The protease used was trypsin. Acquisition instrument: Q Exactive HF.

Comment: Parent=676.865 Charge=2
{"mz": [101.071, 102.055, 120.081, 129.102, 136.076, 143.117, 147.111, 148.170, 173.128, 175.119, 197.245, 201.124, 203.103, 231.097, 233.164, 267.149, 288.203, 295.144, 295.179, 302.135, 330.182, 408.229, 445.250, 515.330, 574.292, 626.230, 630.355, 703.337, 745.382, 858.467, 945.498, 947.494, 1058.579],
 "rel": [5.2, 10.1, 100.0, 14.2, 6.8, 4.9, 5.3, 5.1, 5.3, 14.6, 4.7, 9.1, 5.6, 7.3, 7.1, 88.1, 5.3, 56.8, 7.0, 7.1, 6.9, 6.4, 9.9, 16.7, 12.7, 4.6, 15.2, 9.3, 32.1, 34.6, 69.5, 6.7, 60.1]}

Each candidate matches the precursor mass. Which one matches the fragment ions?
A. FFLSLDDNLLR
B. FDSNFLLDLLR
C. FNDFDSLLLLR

Result: A, FFLSLDDNLLR.

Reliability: 0.99
Peak labels:
y1 175.119
y2 288.203
y4 515.330
y5 630.355
y6 745.382
y7 858.467
y8 945.498
y9 1058.579
b2 295.144
b3 408.229
a2 267.149
int. LS-CO 173.128
int. LS 201.124
Imm-F 120.081